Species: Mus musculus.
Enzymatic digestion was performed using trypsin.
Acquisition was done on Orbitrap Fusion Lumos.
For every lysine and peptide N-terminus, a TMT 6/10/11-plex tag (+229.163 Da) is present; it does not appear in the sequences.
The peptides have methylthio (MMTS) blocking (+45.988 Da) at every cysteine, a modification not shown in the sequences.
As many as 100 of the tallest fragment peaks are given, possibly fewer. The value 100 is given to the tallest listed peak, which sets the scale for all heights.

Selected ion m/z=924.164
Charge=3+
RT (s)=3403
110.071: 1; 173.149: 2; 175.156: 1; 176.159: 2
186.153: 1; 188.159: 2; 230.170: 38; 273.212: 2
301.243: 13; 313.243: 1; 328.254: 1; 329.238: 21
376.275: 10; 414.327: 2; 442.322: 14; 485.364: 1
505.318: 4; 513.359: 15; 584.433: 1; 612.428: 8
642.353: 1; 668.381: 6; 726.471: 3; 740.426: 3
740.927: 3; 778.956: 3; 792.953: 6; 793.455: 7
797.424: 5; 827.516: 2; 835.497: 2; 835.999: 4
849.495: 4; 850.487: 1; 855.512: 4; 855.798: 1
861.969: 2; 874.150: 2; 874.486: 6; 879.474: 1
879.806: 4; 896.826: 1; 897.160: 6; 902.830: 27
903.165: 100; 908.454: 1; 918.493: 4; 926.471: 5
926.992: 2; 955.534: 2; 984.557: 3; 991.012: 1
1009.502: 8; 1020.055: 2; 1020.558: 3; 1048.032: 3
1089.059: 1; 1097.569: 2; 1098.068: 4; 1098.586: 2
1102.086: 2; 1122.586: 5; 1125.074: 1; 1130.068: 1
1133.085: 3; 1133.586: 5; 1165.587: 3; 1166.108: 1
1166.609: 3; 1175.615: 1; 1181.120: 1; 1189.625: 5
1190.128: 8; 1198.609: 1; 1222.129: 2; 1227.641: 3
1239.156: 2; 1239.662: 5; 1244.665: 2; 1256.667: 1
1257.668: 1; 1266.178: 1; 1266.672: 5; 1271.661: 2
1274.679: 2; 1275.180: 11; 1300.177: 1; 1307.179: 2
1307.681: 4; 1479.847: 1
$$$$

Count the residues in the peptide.
The peptide has 17 residues.

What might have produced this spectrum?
{"VLAVNQ(deam)ENEKLM(ox)EEYEK": "95%"}

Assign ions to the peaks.
230.17 = cleaved tag; 902.83 = precursor-CH4SO^3+; 329.24 = b1; 513.36 = b3; 442.32 = b2; 301.24 = a1; 376.28 = y1; 1009.50 = y6-CH4SO; 612.43 = b4; 793.46 = b10^2+ isotope; 668.38 = y3; 792.95 = b10^2+; 1122.59 = y7-CH4SO; 797.42 = y4; 926.47 = y5; 1133.59 = b15^2+; 849.50 = b11^2+; 855.51 = b6; 918.49 = precursor-NH3^3+; 505.32 = y2; 726.47 = b5; 984.56 = b7; 1227.64 = b9; 414.33 = a2; 827.52 = a6; 485.36 = a3; 908.45 = y5-H2O; 1125.07 = b15-NH3^2+; 1479.85 = y8-CH4SO; 584.43 = a4

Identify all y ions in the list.
y1, y2, y3, y4 and y5.

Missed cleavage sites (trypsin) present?
1; cleavage was missed after K10.